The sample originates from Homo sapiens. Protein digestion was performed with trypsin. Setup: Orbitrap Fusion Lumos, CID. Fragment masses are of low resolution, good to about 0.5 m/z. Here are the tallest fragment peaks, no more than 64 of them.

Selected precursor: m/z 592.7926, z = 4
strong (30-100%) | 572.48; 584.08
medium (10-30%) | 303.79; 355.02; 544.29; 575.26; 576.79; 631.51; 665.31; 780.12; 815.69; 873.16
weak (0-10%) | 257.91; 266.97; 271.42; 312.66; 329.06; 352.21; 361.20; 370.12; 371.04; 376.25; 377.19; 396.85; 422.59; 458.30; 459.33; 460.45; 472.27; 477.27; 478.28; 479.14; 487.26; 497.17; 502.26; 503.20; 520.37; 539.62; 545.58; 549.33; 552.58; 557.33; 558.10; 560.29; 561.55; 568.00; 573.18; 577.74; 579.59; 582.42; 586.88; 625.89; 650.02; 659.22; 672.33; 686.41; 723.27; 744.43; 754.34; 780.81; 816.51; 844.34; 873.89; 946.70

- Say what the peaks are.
  376.25: y1+; 477.27: y2+; 472.27: b2+; 744.43: b10++; 780.12: b11++; 815.69: b12++; 544.29: b12+++; 873.16: b13++; 631.51: b14+++; 665.31: b15+++; 459.33: y2-H2O+; 584.08: y13-H2O+++ or b3-NH3+; 377.19: y1+ M+1

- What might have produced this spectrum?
  NK[TMT6plex]EDQYDHLDAADM[Oxidation]TK[TMT6plex] - high, 99%

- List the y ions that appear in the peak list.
  y1 and y2.

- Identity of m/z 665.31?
  The ion observed at m/z 665.31 is b15+++. It represents the first 15 residues (NKEDQYDHLDAADMT), charge 3+.